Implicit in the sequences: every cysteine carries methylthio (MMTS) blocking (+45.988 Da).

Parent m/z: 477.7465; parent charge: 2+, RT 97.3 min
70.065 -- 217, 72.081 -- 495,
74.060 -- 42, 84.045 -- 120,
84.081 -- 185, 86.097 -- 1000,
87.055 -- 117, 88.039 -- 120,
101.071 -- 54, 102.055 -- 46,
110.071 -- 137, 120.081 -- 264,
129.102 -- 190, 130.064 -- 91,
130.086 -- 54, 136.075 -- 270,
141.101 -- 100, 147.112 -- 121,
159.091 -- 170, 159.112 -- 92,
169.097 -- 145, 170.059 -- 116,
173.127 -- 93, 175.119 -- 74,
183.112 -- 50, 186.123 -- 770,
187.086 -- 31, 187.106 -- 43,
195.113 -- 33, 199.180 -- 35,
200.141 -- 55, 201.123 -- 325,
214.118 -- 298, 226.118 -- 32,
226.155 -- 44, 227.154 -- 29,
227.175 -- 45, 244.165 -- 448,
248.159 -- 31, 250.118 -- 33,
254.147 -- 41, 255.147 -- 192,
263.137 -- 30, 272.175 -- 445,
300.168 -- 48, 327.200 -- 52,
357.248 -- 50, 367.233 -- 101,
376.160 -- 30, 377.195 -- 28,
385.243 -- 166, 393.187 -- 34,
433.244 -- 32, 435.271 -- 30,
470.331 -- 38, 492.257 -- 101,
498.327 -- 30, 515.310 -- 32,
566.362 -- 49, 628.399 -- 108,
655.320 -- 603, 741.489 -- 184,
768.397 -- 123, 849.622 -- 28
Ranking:
* WIYVMSR - firm
Chemical formula: C45H67N11O10S; Precursor error: -0.9 ppm; Explained intensity: 37%; Species: Saccharomyces cerevisiae; Stretches of unproven order: M5-S6
Explained peaks: imm V = 72.081 | imm L/I = 86.097 | imm Y = 136.075 | imm W = 159.091 | y1 = 175.119 | a2 = 272.175 | b2 = 300.168 | y3-NH3 = 376.160 | y3 = 393.187 | y4 = 492.257 | y5 = 655.320 | y6 = 768.397

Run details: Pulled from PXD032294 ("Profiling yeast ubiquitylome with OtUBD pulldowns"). The sample under study is from Saccharomyces cerevisiae. Sample details: material: whole cell lysate, affinity pulldown eluate; medium: YPD; time: mid-exponential phase. The sample was digested using trypsin. Recorded on Q Exactive.